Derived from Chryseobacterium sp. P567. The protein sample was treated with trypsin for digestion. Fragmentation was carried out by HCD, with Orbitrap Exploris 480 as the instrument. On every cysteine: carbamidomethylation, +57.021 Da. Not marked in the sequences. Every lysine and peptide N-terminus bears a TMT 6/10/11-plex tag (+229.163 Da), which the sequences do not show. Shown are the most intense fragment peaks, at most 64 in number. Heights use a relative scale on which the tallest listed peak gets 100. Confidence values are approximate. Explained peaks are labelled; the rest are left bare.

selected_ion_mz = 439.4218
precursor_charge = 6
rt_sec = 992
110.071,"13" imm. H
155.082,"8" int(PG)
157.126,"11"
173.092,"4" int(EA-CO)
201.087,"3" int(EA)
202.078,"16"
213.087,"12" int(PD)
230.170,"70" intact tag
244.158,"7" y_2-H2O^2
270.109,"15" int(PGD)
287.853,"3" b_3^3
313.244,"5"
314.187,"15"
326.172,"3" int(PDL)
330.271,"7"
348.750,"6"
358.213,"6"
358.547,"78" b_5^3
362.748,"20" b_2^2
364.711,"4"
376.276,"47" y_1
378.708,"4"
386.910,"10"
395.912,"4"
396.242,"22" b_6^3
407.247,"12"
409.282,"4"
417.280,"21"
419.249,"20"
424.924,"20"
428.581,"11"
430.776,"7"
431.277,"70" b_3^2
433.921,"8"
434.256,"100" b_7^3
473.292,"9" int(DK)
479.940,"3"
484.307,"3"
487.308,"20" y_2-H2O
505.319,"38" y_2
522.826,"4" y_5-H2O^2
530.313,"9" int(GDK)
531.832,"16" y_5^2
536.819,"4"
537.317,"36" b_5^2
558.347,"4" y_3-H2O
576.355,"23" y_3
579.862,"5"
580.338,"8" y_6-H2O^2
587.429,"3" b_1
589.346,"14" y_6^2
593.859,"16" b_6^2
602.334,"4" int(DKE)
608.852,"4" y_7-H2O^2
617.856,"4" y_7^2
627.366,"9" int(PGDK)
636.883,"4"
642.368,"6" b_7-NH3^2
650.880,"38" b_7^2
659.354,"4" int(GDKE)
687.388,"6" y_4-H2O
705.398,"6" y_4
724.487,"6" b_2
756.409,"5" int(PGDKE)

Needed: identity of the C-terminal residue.
Lysine, i.e. K.

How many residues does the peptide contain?
The peptide has 15 residues.

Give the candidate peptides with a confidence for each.
KHHPDLNPGDKEAEK (99%)

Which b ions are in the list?
b1, b2, b3, b5, b6 and b7.